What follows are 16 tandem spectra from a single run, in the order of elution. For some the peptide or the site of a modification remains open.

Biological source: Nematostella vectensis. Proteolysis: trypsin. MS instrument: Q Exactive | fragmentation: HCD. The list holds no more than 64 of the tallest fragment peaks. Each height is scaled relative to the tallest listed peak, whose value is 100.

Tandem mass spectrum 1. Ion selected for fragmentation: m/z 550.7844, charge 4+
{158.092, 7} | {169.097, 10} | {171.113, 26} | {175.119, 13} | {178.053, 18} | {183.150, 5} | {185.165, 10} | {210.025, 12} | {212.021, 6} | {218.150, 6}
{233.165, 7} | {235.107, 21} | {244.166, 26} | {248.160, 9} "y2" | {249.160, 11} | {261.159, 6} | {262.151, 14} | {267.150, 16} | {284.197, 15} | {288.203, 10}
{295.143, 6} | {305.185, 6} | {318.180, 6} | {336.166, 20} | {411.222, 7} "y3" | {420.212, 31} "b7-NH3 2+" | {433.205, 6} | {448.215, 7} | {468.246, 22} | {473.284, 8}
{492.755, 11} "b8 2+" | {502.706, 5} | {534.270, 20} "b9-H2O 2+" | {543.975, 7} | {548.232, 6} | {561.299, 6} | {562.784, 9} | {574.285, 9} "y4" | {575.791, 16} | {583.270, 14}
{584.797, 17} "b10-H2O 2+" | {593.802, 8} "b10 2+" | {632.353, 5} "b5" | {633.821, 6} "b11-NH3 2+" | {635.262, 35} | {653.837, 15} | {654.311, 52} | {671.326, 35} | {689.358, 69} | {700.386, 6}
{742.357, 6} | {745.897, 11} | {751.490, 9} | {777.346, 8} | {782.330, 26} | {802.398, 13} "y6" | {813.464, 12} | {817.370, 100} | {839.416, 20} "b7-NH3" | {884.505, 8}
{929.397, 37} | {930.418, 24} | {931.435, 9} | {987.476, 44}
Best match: RLQAYHSQTTPLIDYYTK as its M+2 isotope
Estimated confidence: likely, 70%
Other possibilities: other [unlikely, 30%]

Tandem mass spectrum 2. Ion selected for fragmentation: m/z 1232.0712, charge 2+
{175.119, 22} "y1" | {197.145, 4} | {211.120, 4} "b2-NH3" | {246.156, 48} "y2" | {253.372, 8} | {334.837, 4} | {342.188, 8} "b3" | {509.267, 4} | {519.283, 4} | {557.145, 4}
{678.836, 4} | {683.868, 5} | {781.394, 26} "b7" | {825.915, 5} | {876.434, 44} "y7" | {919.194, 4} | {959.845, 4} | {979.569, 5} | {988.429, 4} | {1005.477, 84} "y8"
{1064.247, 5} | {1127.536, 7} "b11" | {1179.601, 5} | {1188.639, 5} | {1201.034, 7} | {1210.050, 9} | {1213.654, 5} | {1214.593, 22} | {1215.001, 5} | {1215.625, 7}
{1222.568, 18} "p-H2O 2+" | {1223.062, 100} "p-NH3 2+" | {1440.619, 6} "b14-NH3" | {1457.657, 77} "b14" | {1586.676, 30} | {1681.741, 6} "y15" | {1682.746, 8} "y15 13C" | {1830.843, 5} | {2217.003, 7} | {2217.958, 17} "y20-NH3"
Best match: RANPNVESSTATNDEPFAWEAR as its M+1 isotope
Estimated confidence: probable, 90%
Other possibilities: -
PTMs: none; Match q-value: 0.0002; Order not fixed by the main ion series: R1-N3, P4-E7, S8-A11, T12-D14, P16-E20

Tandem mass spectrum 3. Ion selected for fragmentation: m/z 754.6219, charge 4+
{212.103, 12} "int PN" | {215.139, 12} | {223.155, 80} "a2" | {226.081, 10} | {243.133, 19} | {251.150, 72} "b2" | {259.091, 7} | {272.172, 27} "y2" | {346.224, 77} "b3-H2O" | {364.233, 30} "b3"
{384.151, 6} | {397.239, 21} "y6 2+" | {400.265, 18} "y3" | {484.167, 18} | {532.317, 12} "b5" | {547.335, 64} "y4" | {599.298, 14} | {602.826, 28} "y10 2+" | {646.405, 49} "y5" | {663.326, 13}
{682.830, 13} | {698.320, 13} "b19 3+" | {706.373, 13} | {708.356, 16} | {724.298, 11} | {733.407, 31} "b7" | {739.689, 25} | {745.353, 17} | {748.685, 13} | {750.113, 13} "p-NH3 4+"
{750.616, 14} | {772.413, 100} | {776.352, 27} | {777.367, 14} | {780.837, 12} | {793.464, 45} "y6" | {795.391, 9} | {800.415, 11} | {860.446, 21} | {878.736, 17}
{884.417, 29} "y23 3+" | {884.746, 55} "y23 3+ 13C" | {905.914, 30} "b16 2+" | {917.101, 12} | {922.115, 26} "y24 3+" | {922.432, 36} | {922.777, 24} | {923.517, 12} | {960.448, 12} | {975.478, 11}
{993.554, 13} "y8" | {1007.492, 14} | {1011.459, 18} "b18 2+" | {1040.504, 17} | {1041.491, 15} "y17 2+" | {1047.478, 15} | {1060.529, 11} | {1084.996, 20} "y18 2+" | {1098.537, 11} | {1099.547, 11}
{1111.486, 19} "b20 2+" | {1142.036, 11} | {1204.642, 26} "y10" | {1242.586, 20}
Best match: HILPASNLSYTNHSC[Carbamidomethyl]DPNAEFVFKPR as its M+1 isotope
Estimated confidence: confident, 99%
Other possibilities: -
PTMs: carbamidomethylation on C15; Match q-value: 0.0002; Order not fixed by the main ion series: H1-I2, P4-A5, S6-N7, Y10-D16, P17-N18, P25-R26

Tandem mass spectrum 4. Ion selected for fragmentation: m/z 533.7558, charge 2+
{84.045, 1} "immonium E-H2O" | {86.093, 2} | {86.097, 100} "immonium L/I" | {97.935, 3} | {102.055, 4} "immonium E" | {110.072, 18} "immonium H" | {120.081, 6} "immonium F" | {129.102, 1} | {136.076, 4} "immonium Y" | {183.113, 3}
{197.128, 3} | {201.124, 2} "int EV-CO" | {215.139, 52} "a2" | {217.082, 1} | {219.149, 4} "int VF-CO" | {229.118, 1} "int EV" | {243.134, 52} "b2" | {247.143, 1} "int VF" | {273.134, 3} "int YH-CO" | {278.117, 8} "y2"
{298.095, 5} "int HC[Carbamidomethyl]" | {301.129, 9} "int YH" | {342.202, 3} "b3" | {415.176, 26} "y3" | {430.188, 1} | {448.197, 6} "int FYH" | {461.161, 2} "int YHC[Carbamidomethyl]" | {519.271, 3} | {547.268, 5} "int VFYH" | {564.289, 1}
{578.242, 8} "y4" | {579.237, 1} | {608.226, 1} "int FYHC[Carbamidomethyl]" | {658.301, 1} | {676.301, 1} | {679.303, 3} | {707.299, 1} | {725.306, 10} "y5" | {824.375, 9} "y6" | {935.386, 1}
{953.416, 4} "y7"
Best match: IEVFYHC[Carbamidomethyl]V
Estimated confidence: confident, 99%
Other possibilities: -
PTMs: carbamidomethylation on C7; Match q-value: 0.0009; Order not fixed by the main ion series: C7-V8

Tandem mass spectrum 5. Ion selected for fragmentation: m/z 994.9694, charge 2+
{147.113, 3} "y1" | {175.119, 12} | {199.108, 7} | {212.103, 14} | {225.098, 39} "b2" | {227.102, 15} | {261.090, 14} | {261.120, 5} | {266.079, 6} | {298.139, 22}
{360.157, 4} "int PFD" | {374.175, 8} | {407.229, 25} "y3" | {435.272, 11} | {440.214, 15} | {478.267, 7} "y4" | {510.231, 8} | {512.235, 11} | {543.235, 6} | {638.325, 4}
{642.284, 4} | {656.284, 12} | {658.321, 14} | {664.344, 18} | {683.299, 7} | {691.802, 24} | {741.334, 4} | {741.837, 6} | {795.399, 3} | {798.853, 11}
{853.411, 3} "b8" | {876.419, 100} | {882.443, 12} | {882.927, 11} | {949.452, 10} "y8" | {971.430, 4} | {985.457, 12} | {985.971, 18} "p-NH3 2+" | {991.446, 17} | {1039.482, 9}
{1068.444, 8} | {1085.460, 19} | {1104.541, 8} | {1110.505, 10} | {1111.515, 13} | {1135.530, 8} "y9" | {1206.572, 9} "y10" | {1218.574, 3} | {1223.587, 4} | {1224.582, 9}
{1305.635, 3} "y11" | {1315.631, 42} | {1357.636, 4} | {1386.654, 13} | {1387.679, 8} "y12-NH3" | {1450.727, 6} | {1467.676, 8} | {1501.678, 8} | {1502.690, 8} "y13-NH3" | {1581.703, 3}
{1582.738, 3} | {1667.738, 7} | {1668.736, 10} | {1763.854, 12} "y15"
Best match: HSPFDVVAWHGNYAPYK as its M+1 isotope
Estimated confidence: probable, 90%
Other possibilities: -
PTMs: none; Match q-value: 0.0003; Order not fixed by the main ion series: H1-S2, P3-V6, H10-Y13, P15-Y16

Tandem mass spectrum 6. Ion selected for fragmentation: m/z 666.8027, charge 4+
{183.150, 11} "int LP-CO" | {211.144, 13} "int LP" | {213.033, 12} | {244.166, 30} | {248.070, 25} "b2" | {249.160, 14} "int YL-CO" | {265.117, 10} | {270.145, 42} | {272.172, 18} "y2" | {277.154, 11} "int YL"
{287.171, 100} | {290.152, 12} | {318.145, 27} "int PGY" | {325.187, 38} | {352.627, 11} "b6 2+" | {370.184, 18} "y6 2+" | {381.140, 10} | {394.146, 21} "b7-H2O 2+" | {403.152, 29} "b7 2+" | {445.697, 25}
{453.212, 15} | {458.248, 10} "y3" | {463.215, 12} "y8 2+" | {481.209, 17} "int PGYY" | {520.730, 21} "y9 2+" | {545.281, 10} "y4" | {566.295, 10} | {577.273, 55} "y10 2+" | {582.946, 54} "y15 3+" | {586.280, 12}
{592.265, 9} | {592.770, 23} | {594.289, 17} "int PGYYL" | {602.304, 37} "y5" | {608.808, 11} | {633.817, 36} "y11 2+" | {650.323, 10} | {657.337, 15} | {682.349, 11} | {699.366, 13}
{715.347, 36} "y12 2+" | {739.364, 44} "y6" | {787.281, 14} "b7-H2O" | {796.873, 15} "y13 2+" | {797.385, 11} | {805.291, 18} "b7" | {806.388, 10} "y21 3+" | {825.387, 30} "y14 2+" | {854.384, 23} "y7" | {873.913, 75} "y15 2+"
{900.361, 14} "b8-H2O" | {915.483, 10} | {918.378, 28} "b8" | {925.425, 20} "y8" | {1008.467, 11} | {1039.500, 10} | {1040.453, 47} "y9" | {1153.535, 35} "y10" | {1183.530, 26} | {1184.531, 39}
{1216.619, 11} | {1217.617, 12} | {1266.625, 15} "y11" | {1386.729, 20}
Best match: SC[Carbamidomethyl]M[Oxidation]ATHTLPGYYLLDADHGSWPR
Estimated confidence: likely, 70%
Other possibilities: other [unlikely, 30%]

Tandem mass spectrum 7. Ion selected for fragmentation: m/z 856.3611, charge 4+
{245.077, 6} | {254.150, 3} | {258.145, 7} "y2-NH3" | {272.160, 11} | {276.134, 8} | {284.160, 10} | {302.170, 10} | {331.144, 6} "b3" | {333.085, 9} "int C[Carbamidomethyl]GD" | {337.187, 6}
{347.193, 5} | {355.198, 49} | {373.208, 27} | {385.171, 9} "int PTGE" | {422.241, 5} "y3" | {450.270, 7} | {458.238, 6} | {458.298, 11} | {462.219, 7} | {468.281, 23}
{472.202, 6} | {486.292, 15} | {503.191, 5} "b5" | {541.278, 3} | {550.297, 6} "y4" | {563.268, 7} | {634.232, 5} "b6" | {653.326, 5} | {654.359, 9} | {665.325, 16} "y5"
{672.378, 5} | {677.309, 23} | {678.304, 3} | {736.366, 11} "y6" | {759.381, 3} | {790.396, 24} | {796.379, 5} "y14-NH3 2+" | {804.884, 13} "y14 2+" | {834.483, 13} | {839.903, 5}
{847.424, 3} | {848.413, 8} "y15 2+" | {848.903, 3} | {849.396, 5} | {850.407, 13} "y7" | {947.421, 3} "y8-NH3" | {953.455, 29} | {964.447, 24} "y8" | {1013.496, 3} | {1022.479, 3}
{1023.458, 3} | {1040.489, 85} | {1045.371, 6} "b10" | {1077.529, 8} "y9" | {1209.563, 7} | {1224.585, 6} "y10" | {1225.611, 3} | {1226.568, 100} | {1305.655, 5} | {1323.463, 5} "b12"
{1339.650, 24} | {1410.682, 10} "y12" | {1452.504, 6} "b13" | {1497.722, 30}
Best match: GLC[Carbamidomethyl]GDMN[Ammonia-loss]GEQYDEFQSPTGEFLNNADQFQK
Estimated confidence: possible, 55%
Other possibilities: GLC[Carbamidomethyl]GDMNGEQ[Ammonia-loss]YDEFQSPTGEFLNNADQFQK [unlikely, 20%]; other [unlikely, 25%]
The site of the modification is ambiguous.

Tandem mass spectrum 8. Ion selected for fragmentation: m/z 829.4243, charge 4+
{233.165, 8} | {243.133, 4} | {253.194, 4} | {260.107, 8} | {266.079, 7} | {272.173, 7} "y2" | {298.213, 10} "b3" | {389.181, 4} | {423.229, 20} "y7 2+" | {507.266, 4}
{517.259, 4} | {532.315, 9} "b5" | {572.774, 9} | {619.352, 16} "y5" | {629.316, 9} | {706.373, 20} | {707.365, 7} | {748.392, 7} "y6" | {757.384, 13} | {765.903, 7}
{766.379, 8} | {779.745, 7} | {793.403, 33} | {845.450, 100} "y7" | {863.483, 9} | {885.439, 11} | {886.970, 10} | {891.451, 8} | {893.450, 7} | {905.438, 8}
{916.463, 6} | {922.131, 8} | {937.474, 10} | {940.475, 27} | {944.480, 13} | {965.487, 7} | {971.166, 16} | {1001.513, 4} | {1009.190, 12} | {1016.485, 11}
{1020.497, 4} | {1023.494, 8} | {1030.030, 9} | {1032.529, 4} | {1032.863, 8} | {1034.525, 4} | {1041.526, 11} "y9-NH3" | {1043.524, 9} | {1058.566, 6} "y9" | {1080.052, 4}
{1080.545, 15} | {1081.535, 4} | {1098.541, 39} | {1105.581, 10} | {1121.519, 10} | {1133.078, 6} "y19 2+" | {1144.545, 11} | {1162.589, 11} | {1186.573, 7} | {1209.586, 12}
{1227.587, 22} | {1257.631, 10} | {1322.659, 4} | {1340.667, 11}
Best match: LAIFSDKFQTGLDLEFNK[Carboxymethyl]MNVPESFLPR
Estimated confidence: unlikely, 25%
Other possibilities: LAIFSDK[Carboxymethyl]FQTGLDLEFNKMNVPESFLPR [unlikely, 5%]; other [likely, 70%]
The site of the modification is ambiguous.

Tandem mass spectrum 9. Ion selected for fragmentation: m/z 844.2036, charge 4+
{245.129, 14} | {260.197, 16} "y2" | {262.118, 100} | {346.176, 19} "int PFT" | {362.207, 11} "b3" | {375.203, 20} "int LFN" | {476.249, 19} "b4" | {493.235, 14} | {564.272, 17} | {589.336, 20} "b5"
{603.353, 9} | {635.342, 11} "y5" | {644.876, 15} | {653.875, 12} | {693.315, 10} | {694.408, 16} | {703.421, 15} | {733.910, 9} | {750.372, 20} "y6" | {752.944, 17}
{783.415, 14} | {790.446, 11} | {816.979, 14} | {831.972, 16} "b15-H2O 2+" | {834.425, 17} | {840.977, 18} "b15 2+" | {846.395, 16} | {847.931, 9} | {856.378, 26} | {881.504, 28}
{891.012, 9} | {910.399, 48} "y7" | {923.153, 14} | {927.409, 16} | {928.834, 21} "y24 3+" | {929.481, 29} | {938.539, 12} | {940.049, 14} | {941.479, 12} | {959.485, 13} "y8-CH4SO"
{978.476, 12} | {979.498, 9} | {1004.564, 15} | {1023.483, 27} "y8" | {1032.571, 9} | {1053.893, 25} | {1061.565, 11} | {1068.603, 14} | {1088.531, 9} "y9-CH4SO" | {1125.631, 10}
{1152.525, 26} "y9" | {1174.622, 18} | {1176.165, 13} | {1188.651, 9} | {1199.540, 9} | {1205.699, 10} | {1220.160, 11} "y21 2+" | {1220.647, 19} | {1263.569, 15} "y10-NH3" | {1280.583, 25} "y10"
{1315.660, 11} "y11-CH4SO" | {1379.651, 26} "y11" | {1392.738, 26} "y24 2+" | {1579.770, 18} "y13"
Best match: TLFNIPFTPKVTLAHLTVVQELC[Carbamidomethyl]DM[Oxidation]DLLK as its M+1 isotope
Estimated confidence: probable, 90%
Other possibilities: -
PTMs: carbamidomethylation on C23 and oxidation on M25; Order not fixed by the main ion series: T1-F3, P6-T8, P9-H15, T17-V18, M25-L27, L28-K29

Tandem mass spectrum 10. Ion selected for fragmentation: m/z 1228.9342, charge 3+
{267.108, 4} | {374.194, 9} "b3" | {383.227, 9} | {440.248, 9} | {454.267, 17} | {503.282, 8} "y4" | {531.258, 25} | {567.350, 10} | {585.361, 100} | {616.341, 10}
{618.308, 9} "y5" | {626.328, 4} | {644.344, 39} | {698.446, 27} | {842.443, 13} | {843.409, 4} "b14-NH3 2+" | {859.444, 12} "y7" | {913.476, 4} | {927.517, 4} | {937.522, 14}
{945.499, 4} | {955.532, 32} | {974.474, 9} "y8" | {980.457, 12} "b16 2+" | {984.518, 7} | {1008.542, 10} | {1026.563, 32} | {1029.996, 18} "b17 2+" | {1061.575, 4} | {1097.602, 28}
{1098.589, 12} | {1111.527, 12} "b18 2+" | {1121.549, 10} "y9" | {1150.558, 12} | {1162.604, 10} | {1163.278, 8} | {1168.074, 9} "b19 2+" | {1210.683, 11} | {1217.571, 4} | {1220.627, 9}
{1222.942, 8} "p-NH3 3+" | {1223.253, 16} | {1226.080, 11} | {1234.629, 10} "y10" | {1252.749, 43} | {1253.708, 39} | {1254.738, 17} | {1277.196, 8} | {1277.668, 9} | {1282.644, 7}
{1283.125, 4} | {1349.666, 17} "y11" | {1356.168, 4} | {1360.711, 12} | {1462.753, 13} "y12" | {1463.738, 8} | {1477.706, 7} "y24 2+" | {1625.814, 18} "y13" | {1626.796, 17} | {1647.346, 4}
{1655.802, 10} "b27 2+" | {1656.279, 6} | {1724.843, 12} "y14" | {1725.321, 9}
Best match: VHHELNQFC[Carbamidomethyl]SVHTLQEVYIDLFDQIDENLK as its M+1 isotope
Estimated confidence: probable, 90%
Other possibilities: -
PTMs: carbamidomethylation on C9; Order not fixed by the main ion series: V1-H3, E4-N6, Q7-E16, Q24-I25, N28-K30

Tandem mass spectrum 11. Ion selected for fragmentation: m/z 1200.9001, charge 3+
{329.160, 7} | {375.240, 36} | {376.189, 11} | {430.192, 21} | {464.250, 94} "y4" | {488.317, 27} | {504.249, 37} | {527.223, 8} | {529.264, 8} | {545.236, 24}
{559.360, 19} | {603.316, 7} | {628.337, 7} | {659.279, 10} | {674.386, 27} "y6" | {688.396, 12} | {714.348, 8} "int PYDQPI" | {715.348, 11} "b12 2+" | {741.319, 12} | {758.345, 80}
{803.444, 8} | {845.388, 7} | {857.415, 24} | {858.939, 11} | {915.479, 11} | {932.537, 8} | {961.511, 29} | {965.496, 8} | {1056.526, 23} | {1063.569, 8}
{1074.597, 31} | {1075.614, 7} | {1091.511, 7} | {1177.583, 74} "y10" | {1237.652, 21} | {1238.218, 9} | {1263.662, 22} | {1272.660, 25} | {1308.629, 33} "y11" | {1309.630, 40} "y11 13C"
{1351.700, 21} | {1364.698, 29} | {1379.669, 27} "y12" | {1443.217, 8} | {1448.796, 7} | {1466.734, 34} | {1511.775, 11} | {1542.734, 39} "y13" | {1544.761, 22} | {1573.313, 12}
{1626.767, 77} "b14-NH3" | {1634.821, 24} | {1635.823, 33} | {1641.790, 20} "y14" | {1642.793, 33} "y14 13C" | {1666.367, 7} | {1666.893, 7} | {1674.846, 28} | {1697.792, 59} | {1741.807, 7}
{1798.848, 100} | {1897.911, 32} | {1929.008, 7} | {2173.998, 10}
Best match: QESDKDGIQNKWVDTN[Deamidated]VVYAMPYDQPIPGYK as its M+1 isotope
Estimated confidence: possible, 50%
Other possibilities: QESDKDGIQN[Deamidated]KWVDTNVVYAMPYDQPIPGYK as its M+1 isotope [unlikely, 20%]; QESDKDGIQNKWVDTNVVYAMPYDQPIPGYK as its M+2 isotope [unlikely, 10%]; other [unlikely, 20%]
Either deamidation, or the instrument picked a heavier isotope.

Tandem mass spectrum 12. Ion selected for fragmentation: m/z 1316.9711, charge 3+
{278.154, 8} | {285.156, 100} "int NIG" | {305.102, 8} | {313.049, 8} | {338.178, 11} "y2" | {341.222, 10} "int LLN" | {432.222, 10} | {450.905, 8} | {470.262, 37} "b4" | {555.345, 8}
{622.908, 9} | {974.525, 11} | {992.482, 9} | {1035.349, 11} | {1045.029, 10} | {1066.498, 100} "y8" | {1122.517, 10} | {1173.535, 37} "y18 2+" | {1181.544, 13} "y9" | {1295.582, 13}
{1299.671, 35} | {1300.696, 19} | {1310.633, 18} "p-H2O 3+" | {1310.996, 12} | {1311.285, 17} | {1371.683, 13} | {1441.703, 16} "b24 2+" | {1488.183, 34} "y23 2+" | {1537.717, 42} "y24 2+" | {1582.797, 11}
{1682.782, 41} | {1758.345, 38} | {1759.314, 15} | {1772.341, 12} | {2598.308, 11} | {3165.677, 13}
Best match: ELLNIGAYVSWIQDHLVQ[Deamidated]AEYWHDPMNEKEYR as its M+1 isotope
Estimated confidence: possible, 50%
Other possibilities: ELLNIGAYVSWIQDHLVQAEYWHDPMNEKEYR as its M+2 isotope [unlikely, 5%]; other [possible, 45%]
Either deamidation, or the instrument picked a heavier isotope.

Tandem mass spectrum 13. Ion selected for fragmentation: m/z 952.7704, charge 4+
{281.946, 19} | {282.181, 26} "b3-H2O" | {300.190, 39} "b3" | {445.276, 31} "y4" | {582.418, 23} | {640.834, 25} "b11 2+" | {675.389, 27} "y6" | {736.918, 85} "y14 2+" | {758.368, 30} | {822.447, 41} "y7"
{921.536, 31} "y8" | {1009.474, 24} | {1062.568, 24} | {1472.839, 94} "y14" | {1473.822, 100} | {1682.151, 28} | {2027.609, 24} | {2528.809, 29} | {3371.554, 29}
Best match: LVSMPFQQVLHVITSQDAQPLPNGGIIVFVMGQLK as its M+3 isotope
Estimated confidence: possible, 55%
Other possibilities: other [possible, 45%]

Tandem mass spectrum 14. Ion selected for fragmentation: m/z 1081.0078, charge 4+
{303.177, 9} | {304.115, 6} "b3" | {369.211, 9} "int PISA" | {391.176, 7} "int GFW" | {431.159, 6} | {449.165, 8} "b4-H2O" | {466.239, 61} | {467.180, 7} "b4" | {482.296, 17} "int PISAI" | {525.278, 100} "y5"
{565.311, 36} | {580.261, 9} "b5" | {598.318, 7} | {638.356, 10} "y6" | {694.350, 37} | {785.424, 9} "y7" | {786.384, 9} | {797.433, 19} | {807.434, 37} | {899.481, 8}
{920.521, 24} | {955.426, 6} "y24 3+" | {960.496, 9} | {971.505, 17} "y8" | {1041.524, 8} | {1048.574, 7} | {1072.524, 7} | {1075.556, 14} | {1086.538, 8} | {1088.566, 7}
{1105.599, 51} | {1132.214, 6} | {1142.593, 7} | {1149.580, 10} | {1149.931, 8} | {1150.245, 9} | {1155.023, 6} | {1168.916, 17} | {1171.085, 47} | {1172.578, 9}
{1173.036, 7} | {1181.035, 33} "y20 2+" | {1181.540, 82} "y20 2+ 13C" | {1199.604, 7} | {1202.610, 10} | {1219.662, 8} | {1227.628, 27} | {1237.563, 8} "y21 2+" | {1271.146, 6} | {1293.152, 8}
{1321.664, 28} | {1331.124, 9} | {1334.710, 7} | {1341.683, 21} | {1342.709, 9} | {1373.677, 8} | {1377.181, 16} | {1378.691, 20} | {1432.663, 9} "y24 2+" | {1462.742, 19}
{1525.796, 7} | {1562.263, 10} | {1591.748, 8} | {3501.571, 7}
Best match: DSTYLYTEPISAIGFWIPLEDC[Carbamidomethyl]TTENGC[Carbamidomethyl]LWFIPGSHK as its M+3 isotope
Estimated confidence: likely, 80%
Other possibilities: DSTYLYTEPISAIGFWIPLEDC[Carbamidomethyl]TTEN[Deamidated]GC[Carbamidomethyl]LWFIPGSHK as its M+2 isotope [unlikely, 10%]
Either deamidation, or the instrument picked a heavier isotope.

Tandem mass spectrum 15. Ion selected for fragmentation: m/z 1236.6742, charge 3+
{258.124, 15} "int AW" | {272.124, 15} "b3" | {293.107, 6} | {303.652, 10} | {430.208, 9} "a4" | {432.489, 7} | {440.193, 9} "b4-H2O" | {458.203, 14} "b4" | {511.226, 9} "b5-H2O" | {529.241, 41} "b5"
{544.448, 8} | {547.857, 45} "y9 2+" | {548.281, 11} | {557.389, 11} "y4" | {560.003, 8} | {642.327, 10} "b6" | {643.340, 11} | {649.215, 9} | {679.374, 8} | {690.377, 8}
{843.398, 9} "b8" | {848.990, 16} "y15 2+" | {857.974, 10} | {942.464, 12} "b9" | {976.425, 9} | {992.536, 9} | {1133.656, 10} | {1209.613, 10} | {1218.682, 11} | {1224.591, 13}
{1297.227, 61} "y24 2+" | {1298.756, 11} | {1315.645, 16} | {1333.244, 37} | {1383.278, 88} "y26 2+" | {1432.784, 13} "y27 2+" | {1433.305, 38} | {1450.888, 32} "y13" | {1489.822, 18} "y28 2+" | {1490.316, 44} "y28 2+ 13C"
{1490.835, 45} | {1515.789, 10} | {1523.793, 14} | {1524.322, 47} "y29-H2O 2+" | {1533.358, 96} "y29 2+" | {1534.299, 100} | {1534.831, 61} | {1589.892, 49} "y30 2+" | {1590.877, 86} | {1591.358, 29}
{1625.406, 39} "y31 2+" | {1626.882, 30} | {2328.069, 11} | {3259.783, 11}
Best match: EAAWAISNVTAGTAQQIQAVMDSGLVPLIVDILRR as its M+1 isotope
Estimated confidence: probable, 90%
Other possibilities: -
PTMs: none; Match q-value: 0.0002; Order not fixed by the main ion series: E1-A3, T10-A11, G12-V20, M21-D22, S23-V26, P27-D31, I32-R35

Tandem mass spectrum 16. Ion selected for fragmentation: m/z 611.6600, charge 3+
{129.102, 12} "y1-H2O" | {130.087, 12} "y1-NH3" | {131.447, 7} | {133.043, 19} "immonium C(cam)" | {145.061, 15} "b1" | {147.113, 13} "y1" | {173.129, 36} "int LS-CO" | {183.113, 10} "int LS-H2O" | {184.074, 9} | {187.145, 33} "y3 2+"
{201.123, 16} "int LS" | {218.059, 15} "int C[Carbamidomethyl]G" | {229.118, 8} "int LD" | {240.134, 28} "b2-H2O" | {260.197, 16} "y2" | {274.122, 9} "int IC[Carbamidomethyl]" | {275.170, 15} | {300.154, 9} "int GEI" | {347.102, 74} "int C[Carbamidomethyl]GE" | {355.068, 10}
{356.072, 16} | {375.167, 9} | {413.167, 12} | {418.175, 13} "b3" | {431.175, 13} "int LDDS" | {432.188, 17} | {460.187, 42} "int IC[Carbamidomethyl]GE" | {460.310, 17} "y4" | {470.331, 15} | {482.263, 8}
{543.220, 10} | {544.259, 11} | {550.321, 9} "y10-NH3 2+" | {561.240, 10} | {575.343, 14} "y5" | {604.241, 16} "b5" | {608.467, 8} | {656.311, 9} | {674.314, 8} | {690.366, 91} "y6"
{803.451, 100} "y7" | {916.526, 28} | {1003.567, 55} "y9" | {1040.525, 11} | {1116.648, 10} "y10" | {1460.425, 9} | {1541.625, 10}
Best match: [Carbamyl]-TIC[Carbamidomethyl]GEILSLLDDSLIK
Estimated confidence: probable, 90%
Other possibilities: -
PTMs: carbamylation on the N-terminus and carbamidomethylation on C3; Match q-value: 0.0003; Order not fixed by the main ion series: I2-C3, G4-E5, S8-L9